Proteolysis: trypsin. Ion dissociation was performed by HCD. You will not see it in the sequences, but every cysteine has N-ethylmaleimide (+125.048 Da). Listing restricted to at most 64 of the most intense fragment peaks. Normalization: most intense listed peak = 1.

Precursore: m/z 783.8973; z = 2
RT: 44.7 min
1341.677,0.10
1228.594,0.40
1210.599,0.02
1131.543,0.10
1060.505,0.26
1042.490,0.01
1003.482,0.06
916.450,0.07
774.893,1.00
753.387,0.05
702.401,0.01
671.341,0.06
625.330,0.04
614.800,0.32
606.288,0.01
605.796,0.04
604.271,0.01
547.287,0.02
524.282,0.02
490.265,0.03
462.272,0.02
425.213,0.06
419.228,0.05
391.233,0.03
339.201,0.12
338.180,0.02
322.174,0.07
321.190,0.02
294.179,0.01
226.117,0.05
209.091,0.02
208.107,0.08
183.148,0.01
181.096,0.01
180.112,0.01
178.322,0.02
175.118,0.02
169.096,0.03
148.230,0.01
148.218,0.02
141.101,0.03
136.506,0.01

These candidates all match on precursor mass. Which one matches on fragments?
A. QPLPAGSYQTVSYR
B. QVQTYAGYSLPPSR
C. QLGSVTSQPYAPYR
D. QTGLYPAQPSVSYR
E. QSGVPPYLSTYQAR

QPLPAGSYQTVSYR, listed as A.

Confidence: firm
Fragment matches: 141.101 int PA-CO, 169.096 int PA, 175.118 y1, 208.107 b2-H2O, 209.091 b2-NH3, 226.117 b2, 321.190 b3-H2O, 322.174 b3-NH3, 338.180 y2, 339.201 b3, 419.228 b4-NH3, 425.213 y3, 490.265 b5-NH3, 524.282 y4, 547.287 b6-NH3, 604.271 int PAGSYQ, 605.796 y11-H2O++, 606.288 y11-NH3++, 614.800 y11++, 625.330 y5, 671.341 y12++, 753.387 y6, 774.893 parent-H2O++, 916.450 y7, 1003.482 y8, 1042.490 y9-H2O, 1060.505 y9, 1131.543 y10, 1228.594 y11, 1341.677 y12